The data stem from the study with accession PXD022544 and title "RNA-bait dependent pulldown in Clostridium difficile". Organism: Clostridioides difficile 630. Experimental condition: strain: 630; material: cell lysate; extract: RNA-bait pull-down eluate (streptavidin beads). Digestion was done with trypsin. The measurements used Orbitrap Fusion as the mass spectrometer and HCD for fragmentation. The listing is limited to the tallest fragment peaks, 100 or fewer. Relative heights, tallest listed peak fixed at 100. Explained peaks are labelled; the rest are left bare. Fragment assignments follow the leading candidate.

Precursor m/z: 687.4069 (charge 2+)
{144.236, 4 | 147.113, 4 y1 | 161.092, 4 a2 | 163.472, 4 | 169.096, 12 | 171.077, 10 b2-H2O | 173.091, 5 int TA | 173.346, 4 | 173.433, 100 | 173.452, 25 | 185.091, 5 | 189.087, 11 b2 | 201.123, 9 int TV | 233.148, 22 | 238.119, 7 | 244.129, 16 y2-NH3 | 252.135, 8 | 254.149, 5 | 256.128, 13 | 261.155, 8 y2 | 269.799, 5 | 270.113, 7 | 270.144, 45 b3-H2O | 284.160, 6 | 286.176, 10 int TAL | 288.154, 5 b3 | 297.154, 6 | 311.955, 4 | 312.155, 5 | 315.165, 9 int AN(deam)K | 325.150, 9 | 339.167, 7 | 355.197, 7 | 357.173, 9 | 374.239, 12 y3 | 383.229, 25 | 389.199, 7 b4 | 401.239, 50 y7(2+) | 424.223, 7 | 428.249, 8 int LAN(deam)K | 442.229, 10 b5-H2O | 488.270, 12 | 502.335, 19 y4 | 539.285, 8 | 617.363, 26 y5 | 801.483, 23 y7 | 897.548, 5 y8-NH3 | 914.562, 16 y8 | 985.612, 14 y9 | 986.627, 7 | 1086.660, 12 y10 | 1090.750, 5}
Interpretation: STVTALLAN(deam)KLNK 98%
Chemical formula: C60H108N16O20
Precursor mass error: +4.8 ppm
Matched intensity: 50%
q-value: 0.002
Protein's organism: Clostridioides difficile
Residues the ladder does not order: S1-T2, L7-A8